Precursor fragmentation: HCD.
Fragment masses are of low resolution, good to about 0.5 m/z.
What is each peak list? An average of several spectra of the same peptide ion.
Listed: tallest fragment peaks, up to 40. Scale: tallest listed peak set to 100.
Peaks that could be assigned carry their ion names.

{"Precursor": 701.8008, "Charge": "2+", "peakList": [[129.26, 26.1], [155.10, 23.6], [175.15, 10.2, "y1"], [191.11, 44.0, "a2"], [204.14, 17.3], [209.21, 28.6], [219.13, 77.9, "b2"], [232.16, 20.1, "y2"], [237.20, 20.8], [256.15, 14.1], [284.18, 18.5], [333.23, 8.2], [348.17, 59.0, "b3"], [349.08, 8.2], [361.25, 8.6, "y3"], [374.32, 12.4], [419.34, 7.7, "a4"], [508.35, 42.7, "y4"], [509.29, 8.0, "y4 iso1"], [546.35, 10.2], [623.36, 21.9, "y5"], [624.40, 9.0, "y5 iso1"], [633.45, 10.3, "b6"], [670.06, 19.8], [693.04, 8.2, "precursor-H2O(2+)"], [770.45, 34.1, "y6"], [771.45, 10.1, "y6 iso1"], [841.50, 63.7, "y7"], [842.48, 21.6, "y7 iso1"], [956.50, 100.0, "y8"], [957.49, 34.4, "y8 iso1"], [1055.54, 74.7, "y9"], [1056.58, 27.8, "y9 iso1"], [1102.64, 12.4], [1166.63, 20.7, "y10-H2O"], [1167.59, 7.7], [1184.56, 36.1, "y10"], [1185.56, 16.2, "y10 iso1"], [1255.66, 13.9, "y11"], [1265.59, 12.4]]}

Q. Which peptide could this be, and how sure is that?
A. M[+15.9949]AEVDAFDFEGR
Confidence: 0.99

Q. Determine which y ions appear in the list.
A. y1, y2, y3, y4, y5, y6, y7, y8, y9, y10 and y11.

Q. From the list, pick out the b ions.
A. b2, b3 and b6.

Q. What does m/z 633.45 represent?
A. m/z 633.45 is identified as b6, representing the first 6 residues (MAEVDA), charge 1+.